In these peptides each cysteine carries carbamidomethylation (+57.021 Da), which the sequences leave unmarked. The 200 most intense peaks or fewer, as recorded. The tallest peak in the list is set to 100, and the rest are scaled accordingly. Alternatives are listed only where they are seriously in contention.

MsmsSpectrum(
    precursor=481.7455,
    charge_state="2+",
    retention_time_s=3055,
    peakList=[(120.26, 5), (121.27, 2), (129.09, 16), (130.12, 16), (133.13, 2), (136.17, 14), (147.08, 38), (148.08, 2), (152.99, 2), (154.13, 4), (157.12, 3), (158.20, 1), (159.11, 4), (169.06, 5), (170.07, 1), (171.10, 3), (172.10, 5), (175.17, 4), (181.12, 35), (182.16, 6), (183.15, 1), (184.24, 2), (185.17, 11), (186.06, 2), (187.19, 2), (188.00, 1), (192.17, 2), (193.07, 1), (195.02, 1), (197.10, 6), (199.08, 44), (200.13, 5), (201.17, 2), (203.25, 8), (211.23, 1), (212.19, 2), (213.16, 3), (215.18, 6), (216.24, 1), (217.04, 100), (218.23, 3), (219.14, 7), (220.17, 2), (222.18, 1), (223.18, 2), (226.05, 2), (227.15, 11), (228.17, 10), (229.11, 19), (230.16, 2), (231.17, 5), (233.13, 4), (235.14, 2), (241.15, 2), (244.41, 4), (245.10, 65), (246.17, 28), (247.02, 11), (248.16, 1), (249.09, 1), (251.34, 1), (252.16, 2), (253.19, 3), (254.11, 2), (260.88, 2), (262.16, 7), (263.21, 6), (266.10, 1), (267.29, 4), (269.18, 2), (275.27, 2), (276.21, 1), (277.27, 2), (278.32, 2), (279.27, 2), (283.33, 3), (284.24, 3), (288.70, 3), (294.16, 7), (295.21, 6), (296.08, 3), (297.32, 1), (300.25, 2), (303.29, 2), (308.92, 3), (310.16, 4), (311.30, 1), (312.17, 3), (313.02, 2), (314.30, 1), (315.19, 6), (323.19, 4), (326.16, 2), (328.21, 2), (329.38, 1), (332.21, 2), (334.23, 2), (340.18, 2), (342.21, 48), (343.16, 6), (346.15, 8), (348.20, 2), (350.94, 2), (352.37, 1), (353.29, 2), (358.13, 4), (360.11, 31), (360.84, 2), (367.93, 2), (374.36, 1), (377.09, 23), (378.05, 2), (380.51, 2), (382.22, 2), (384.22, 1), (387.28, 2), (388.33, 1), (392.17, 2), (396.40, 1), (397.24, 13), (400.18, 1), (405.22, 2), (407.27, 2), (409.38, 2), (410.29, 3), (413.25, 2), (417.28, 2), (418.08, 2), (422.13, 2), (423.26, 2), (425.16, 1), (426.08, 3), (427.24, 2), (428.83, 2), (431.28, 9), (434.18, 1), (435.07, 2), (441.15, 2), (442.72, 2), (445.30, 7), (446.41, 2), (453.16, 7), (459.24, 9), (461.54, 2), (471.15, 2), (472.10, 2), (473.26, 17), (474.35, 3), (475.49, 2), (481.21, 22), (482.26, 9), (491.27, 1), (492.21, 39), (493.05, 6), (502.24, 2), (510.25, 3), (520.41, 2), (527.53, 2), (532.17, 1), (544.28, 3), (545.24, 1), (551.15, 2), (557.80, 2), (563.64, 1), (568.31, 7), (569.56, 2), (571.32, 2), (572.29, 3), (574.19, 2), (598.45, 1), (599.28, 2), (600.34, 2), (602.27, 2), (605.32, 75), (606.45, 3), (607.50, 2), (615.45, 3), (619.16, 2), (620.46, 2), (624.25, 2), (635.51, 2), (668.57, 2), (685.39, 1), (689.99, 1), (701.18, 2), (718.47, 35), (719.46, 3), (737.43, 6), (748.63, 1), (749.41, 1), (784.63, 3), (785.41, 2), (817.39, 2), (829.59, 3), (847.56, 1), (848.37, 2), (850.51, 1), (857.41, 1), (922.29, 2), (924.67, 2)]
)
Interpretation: DEIIDMVK
Chance of being right: 0.99
Monoisotopic mass: 961.4790 Da | Mass error: -2.7 ppm | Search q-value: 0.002 | From protein: U6 snRNA-associated Sm-like protein LSm4 (LSM4, Q9Y4Z0) | Observed mass: 961.476 Da | Residues the ladder does not order: D1-E2
Marked peaks: [(217.04, "a2"), (605.32, "y5"), (245.10, "b2"), (492.21, "y4"), (147.08, "y1"), (718.47, "y6"), (360.11, "y6(2+) or y3-NH3"), (246.17, "y2"), (377.09, "y3"), (229.11, "y2-NH3"), (130.12, "y1-NH3"), (129.09, "y1-H2O"), (227.15, "b2-H2O"), (568.31, "b5-H2O"), (493.05, "y4 M+1"), (358.13, "b3"), (606.45, "y5 M+1"), (719.46, "y6 M+1"), (471.15, "b4"), (340.18, "b3-H2O"), (378.05, "y3 M+1")]

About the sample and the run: The sample was obtained from Homo sapiens. Sample details: run type: fraction series; strain: HCCLM3; material: cultured cells; health: hepatocellular carcinoma; medium: DMEM with 10% fetal bovine serum; extract: whole-cell lysate tryptic peptides, high-pH reversed-phase fractionated; fraction: 1. The sample was digested using trypsin. These are HCD spectra acquired on Q Exactive HF. Expect fragment mass errors of up to 0.5 m/z.